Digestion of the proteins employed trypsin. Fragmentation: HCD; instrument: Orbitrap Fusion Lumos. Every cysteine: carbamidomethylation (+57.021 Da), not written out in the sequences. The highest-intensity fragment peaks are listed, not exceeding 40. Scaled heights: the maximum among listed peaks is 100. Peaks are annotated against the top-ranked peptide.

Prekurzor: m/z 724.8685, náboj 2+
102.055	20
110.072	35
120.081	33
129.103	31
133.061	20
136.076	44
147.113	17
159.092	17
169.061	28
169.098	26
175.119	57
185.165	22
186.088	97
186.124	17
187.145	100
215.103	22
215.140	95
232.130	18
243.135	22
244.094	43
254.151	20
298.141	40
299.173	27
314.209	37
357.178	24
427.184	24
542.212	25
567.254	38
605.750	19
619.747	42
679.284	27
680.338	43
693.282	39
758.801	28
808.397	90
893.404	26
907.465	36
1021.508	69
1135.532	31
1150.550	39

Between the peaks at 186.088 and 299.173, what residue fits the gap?
The residue mass of leucine or isoleucine (L/I) is 113.084, which matches the gap of 113.085.

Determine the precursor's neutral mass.
1447.722 Da, i.e. (m/z − 1.00728) × 2.

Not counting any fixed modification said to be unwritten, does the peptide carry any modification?
No, there is none to report.

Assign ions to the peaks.
175.119 y1; 567.254 y4; 680.338 y5; 808.397 y6; 907.465 y7; 1021.508 y8; 1150.550 y9; 186.088 b2; 299.173 b3; 169.061 b2-NH3; 357.178 internal NLE; 102.055 Imm-E; 136.076 Imm-Y

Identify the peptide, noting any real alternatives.
ANLENVQLNYDR
Posterior probability: 90%
Could also be: -

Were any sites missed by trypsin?
No.

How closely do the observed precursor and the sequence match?
The m/z should be 724.8601 in theory, so the error is +11.7 ppm.

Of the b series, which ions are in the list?
b2 and b3.

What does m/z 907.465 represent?
The ion y7 accounts for m/z 907.465: the last 7 residues (VQLNYDR), charge 1+.